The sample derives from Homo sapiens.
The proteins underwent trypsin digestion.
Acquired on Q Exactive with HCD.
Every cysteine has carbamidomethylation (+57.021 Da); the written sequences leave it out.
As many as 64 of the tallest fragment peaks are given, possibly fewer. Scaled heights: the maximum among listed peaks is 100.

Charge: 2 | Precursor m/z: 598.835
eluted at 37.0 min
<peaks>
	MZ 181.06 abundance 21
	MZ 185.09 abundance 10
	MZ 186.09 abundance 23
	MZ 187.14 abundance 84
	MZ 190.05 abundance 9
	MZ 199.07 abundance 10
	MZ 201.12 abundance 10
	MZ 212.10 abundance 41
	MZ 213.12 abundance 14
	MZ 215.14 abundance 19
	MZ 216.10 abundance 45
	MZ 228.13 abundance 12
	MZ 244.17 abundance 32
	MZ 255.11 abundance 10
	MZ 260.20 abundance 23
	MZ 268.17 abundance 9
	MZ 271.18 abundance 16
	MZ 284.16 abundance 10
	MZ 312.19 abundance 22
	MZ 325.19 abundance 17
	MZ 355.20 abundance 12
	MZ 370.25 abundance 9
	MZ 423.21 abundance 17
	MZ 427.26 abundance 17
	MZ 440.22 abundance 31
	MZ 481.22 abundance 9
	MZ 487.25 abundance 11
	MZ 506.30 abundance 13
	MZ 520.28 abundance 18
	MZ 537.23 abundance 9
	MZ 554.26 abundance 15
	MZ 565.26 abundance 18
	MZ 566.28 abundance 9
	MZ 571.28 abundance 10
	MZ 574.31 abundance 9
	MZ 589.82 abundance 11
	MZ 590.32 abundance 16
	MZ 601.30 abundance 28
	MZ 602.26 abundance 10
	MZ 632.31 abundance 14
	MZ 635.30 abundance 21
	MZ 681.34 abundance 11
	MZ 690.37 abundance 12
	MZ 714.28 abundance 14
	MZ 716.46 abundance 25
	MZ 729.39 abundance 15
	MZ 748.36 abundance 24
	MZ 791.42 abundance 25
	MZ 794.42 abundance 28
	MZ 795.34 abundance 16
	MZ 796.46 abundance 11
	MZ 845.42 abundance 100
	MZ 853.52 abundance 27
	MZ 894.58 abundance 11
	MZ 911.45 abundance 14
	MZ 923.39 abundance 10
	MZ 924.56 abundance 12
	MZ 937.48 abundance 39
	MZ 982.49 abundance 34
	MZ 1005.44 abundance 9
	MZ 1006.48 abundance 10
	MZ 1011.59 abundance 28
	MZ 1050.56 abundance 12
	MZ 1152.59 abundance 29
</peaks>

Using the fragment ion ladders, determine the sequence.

The precursor, m/z 598.835 with charge state 2+, has neutral mass 1195.655 Da.

Series: y; read from: C-terminus; start: water plus a proton (19.018):
y2 260.20: +241.18 = perhaps K + L/I (order unknown)
y? 716.46: +456.26 = an unread stretch
y? 853.52: +137.06 = H
y? 924.56: +71.04 = A
y? 1011.59: +87.03 = S
Delta mass, final y ion to intact peptide (MH+): 185.07 = perhaps A + N, or G + Q (order unknown)

From the N-terminus, the b series, with one proton (1.007) as its origin:
b2 186.09: +185.08 = perhaps A + N, or G + Q (order unknown)
b? 481.22: +295.13 = an unread stretch
b? 681.34: +200.12 = perhaps L/I + S, or T + V (order unknown)
b? 794.42: +113.08 = L/I
b? 937.48: +143.06 = E(+14.02)
b? 1050.56: +113.08 = L/I
From the final b ion to the whole peptide (MH+ minus water): 128.09 = K

Partial sequence: [gap 185.08]SAH[gap 200.12]LE[Methyl]LK. Any L could be I.

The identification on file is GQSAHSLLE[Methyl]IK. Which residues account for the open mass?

- GQ: calculated 185.080, observed 185.08
- SL: calculated 200.116, observed 200.12
Its calculated mass is 1195.656 Da, and the precursor gives 1195.655.

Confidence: high, 90%
Explained peaks:
* 186.09 = b2
* 255.11 = b3-H2O
* 260.20 = y2
* 427.26 = y7(2+)
* 481.22 = b5
* 506.30 = y9(2+)
* 589.82 = prec-H2O(2+)
* 590.32 = prec-NH3(2+)
* 681.34 = b7
* 716.46 = y6
* 794.42 = b8
* 853.52 = y7
* 924.56 = y8
* 937.48 = b9
* 1011.59 = y9
* 1050.56 = b10